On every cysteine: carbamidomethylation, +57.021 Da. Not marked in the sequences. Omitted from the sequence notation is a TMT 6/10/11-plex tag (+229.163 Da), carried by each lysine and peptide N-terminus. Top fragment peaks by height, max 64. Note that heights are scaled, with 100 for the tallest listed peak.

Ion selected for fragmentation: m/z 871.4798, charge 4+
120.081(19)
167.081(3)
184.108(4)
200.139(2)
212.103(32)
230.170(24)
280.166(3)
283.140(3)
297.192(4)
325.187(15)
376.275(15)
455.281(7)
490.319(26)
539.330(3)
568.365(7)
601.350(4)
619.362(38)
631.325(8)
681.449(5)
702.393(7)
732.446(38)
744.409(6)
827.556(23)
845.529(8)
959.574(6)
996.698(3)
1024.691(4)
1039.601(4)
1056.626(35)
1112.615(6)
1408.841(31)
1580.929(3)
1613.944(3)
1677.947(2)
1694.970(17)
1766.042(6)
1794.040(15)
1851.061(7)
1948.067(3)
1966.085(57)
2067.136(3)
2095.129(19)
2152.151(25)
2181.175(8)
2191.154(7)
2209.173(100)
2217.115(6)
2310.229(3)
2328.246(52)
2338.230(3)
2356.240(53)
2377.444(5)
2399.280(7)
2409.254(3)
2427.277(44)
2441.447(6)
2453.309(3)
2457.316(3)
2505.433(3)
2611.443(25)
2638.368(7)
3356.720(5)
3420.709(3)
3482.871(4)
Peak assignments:
* 120.081 = F immonium
* 184.108 = internal PN-CO
* 212.103 = internal PN
* 230.170 = cleaved tag
* 283.140 = internal APN
* 325.187 = internal PNI
* 376.275 = y1
* 490.319 = y2
* 601.350 = y3-H2O
* 619.362 = y3
* 732.446 = y4
* 845.529 = y5
* 959.574 = y6
* 1039.601 = y7-NH3
* 1056.626 = y7
* 1408.841 = b6
* 1580.929 = b8
* 1677.947 = b9-NH3
* 1694.970 = b9
* 1766.042 = a10
* 1794.040 = b10
* 1851.061 = b11
* 1948.067 = b12-H2O
* 1966.085 = b12
* 2067.136 = a13
* 2095.129 = b13
* 2152.151 = b14
* 2181.175 = a15
* 2191.154 = b15-H2O
* 2209.173 = b15
* 2328.246 = a16
* 2338.230 = b16-H2O
* 2356.240 = b16
* 2399.280 = a17
* 2409.254 = b17-H2O
* 2427.277 = b17
* 2638.368 = b19
Best candidate: EKYGKDATNVGDEGGFAPNILENK (confidence 99%)
Intensity explained: 82% | Bonds covered: 17 of 23 | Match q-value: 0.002 | Precursor neutral mass: 3481.890 Da

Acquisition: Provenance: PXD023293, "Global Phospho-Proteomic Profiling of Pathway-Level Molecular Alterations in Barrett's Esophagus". Derived from Homo sapiens. Protease used: trypsin. Instrument of acquisition: Q Exactive HF-X. Fragment peaks have been charge-reduced to 1+ wherever their charge could be determined.